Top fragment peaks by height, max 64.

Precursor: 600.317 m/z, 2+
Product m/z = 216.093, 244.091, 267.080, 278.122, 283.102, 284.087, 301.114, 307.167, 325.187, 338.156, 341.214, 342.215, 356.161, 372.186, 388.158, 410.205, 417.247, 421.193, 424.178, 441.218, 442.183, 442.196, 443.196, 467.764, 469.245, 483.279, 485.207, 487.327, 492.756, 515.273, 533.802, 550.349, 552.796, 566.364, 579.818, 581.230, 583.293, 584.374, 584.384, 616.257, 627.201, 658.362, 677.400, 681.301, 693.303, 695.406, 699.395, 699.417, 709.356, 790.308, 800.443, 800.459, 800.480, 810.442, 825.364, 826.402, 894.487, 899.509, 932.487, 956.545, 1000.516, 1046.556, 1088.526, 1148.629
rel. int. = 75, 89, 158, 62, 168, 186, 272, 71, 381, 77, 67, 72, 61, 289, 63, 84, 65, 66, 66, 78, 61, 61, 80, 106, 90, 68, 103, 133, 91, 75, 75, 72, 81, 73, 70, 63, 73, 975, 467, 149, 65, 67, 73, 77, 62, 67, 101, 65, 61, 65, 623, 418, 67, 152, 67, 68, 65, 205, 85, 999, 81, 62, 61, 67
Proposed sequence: DQGVTDPQVLK (0.99)
Calculated mass: 1198.6194 Da; Share of listed intensity explained: 45%; Backbone bonds with an ion: 6 of 10; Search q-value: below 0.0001; Precursor neutral mass: 1198.619 Da
Assignments: {"b2": 244.091, "b3-18": 283.102, "b3-17": 284.087, "b3": 301.114, "PQV internal": 325.187, "y4": 487.327, "y10-18^2": 533.802, "y5": 584.374, "b6": 616.257, "y6": 699.395, "y7": 800.459, "y8": 899.509, "y9": 956.545}

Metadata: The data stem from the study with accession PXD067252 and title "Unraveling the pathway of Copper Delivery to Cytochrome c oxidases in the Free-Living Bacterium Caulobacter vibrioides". Taxon: Caulobacter vibrioides NA1000. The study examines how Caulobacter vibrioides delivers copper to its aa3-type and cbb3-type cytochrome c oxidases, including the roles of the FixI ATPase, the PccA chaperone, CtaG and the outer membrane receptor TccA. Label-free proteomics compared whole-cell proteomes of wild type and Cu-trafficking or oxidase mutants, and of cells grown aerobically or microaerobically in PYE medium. Cleavage enzyme: trypsin. Tandem mass spectra were obtained on timsTOF Pro.